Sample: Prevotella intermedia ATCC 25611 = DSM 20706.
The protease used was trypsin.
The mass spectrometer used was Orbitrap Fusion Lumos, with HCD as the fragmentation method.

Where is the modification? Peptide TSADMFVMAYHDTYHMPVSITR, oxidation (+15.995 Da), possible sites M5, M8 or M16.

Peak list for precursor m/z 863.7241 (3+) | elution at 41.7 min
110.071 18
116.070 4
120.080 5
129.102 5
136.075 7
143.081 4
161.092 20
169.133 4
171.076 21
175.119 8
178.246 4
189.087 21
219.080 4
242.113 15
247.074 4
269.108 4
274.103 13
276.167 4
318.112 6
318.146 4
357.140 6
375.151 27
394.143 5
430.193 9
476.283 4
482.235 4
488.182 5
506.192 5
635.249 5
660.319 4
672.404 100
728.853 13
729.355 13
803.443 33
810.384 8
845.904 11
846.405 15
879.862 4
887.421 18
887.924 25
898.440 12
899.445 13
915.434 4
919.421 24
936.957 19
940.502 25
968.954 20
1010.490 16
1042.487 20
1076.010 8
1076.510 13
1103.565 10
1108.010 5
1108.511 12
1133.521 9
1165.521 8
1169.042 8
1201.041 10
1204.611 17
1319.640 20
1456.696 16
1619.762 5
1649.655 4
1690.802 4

M8 accounts for y15 2+ at 919.421, y16 2+ at 968.954 and y17 2+ at 1042.487, which M5 cannot do. The site that agrees with y7 at 803.443, y8 at 940.502 and y11 at 1319.640 is M8 and not M16. TSADMFVM(+15.99)AYHDTYHMPVSITR, with M8 as the site.

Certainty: high, 99%
What each peak is:
175.12 y1
276.17 y2
476.28 y4
672.40 y6
803.44 y7
940.50 y8
1103.57 y9
1204.61 y10
1319.64 y11
660.32 y11 2+
1456.70 y12
728.85 y12 2+
1619.76 y13
810.38 y13 2+
1690.80 y14
845.90 y14 2+
919.42 y15 2+
968.95 y16 2+
1042.49 y17 2+
1108.01 y18 2+
1165.52 y19 2+
1201.04 y20 2+
189.09 b2
375.15 b4
506.19 b5
1649.66 b14
887.42 y15-CH4SO 2+
936.96 y16-CH4SO 2+
1010.49 y17-CH4SO 2+
1076.01 y18-CH4SO 2+
1133.52 y19-CH4SO 2+
1169.04 y20-CH4SO 2+
171.08 b2-H2O
242.11 b3-H2O
357.14 b4-H2O
488.18 b5-H2O
635.25 b6-H2O
161.09 a2
219.08 internal M(+15.99)A
247.07 internal DM
269.11 internal HM
274.10 internal SAD
318.11 internal ADM
318.15 internal VM(+15.99)A
394.14 internal DMF
110.07 imm. H
120.08 imm. F
136.08 imm. Y
729.36 y12 2+ M+1
846.41 y14 2+ M+1
887.92 y15-CH4SO 2+ M+1
1076.51 y18-CH4SO 2+ M+1
1108.51 y18 2+ M+1